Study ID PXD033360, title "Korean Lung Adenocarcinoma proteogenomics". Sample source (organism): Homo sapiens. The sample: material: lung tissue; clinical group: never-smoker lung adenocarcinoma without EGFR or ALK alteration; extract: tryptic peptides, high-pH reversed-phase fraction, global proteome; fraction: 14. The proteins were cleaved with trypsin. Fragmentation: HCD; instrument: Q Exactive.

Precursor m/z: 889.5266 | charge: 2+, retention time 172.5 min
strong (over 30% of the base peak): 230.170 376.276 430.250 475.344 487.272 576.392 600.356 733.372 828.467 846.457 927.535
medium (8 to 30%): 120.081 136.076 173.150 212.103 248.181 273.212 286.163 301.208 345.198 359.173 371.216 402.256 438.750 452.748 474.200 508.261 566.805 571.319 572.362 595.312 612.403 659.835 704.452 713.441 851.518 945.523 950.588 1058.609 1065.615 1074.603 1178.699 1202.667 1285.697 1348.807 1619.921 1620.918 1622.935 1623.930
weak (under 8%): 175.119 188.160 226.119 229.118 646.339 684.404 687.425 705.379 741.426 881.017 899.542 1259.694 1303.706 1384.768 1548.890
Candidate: (tmt)-AEGILDVFQTVK(tmt)
Reliability: 99%
Formula: C76[13C]8H138N16[15N]2O23 | Error: -0.3 ppm | Cleavages seen: 11 of 11 | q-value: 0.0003 | Source protein: Receptor-type tyrosine-protein phosphatase alpha (PTPRA, P18433) | Protein positions: 754-765 | Organism: Homo sapiens
Peaks accounted for: imm F (120.081); LD internal (229.118); whole tag (230.170); a1 (273.212); b1 (301.208); y1 (376.276); a2 (402.256); b2 (430.250); y2 (475.344); b3 (487.272); a4 (572.362); y3 (576.392); b4 (600.356); y4-NH3 (687.425); y4 (704.452); b5 (713.441); b6 (828.467); y5 (851.518); precursor-NH3^2+ (881.017); a7 (899.542); b7 (927.535); y6 (950.588); y7 (1065.615); b8 (1074.603); y8 (1178.699); b9 (1202.667); b10-H2O (1285.697); b10 (1303.706); y10 (1348.807); b11-H2O (1384.768)